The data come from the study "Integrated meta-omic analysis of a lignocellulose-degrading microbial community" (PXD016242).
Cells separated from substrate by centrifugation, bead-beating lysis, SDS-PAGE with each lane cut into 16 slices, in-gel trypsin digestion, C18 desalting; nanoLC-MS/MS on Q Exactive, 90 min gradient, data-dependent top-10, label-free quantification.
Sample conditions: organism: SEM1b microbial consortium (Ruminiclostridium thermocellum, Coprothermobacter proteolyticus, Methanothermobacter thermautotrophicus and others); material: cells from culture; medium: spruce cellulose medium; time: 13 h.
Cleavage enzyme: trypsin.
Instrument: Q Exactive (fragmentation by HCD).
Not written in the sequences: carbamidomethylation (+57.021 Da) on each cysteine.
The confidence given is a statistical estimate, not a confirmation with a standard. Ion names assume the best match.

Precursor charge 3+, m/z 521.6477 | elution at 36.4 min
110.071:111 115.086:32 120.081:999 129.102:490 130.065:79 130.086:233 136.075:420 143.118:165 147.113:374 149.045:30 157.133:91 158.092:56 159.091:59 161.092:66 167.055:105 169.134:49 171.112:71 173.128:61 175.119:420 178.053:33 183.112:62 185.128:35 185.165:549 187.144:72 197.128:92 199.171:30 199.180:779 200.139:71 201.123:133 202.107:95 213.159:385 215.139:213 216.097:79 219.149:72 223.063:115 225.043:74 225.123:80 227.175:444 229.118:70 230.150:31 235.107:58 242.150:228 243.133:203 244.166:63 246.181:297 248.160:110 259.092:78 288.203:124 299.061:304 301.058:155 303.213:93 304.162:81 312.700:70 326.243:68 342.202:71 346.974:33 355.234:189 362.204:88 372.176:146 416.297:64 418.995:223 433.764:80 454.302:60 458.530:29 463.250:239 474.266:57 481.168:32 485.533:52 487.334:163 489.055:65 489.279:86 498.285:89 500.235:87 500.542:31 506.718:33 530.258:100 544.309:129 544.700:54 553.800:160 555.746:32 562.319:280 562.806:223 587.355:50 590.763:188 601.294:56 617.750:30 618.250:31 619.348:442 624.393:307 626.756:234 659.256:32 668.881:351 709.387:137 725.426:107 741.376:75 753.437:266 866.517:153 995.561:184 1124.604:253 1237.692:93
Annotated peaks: 175.12 = y_1 +R | 303.21 = y_2 +K | 416.30 = y_3 +L | 487.33 = y_4 +A | 624.39 = y_5 +H | 312.70 = y_5^2 | 753.44 = y_6 +E | 866.52 = y_7 +L | 433.76 = y_7^2 | 995.56 = y_8 +E | 498.29 = y_8^2 | 1124.60 = y_9 +E | 562.81 = y_9^2 | 1237.69 = y_10 +L | 619.35 = y_10^2 | 668.88 = y_11^2 +V | 725.43 = y_12^2 +L | 227.18 = b_2 +IL | 326.24 = b_3 +V | 158.09 = y_1-NH3 | 200.14 = y_3-NH3^2 | 489.28 = y_8-H2O^2 | 553.80 = y_9-H2O^2 | 199.18 = a_2 | 342.20 = int. VLE | 372.18 = int. LEE | 110.07 = imm H
Likeliest peptide: ILVLEELEHALKR [0.99]
Calculated monoisotopic mass: 1561.9192 Da; Precursor error: +1.3 ppm; Matched intensity: 35%; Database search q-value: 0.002; Protein match: 3-oxoacyl-[acyl-carrier-protein] synthase 2 (Cthe_0932, A3DDY7); Residues: 236-248